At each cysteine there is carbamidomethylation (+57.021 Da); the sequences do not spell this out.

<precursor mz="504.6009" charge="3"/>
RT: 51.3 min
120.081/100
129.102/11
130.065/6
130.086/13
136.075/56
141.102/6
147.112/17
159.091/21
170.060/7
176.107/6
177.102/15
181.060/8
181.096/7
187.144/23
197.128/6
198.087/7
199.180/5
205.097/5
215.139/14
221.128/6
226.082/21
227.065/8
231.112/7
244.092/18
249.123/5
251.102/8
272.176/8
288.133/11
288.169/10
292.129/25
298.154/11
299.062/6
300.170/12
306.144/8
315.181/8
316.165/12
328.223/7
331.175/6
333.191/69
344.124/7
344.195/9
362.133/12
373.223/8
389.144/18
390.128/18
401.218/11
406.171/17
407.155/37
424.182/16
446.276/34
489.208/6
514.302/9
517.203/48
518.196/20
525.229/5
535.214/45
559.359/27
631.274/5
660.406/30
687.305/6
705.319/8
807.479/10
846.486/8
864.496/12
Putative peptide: QDYQLGFTLIWK
ID confidence: 0.99
Modifications: none | Precursor mass error: -0.8 ppm | Explained intensity: 80% | Species: Homo sapiens | Precursor neutral mass: 1510.781 Da
Fragment assignments: imm(F) (120.08); y1-H2O (129.10); y1-NH3 (130.09); imm(Y) (136.08); y1 (147.11); imm(W) (159.09); internal GF-CO (177.10); internal TL-CO (187.14); internal TL-H2O (197.13); internal GF (205.10); internal TL (215.14); internal FT-CO (221.13); b2-H2O (226.08); b2-NH3 (227.07); internal FT-H2O (231.11); b2 (244.09); internal FT (249.12); internal IW-CO (272.18); internal GFT-H2O (288.13); internal YQ (292.13); internal IW (300.17); internal GFT (306.14); y2-H2O (315.18); y2-NH3 (316.17); internal TLI (328.22); y2 (333.19); b3-H2O (389.14); b3-NH3 (390.13); b3 (407.16); y3 (446.28); internal TLIW (514.30); b4-H2O (517.20); b4 (535.21); y4 (559.36); b5-NH3 (631.27); y5 (660.41); b6-H2O (687.31); b6 (705.32); y6 (807.48); y7-H2O (846.49); y7 (864.50)

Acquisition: Sample from Homo sapiens. The enzyme used for digestion was trypsin. Fragmented using HCD.